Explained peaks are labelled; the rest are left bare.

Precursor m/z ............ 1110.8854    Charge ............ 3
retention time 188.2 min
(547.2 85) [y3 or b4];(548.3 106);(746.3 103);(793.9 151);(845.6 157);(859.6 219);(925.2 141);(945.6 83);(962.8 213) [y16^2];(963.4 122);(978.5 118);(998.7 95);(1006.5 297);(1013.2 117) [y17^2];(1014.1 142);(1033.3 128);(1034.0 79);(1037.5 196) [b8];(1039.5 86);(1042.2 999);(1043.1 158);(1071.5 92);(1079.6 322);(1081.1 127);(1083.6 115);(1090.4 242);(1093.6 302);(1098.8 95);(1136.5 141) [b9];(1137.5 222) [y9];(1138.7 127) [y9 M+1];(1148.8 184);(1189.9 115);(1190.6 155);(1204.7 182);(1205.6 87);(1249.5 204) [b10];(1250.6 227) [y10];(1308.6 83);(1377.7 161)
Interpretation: [Acetyl]-MDEEYDVIVLGTGLTEC[Carbamidomethyl]ILSGIM[Oxidation]SVNGK[TMT6plex]
Estimated confidence: very likely
Modified residues: acetylation on the N-terminus, carbamidomethylation on C17, oxidation on M23 and a TMT 6/10/11-plex tag on K28; Elemental formula: C140[13C]4H237N32[15N]O50S3; Theoretical neutral mass: 3329.6284 Da; Error: +1.8 ppm; Backbone bonds with an ion: 7 of 27; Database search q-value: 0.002; Protein match: Rab GDP dissociation inhibitor alpha (GDI1, P31150); Residues: 1-28; Organism: Homo sapiens; Neutral mass: 3329.634 Da

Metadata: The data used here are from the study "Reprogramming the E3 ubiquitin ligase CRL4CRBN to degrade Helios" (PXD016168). Sample from Homo sapiens. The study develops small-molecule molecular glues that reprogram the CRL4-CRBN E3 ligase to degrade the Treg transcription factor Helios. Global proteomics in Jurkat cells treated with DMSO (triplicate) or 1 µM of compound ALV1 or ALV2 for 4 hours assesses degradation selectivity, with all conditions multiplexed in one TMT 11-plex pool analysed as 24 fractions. The sample: run type: fraction series; strain: Jurkat; material: cells; health: T-cell acute lymphoblastic leukemia cell line; time: 4 hours; tmt channels: vehicle (DMSO) x3, ALV1 1 µM, ALV2 1 µM; fraction: 2. Enzyme used for proteolysis: trypsin. Measured on Orbitrap Fusion Lumos (CID). MS2 resolution: low (0.5 m/z tolerance).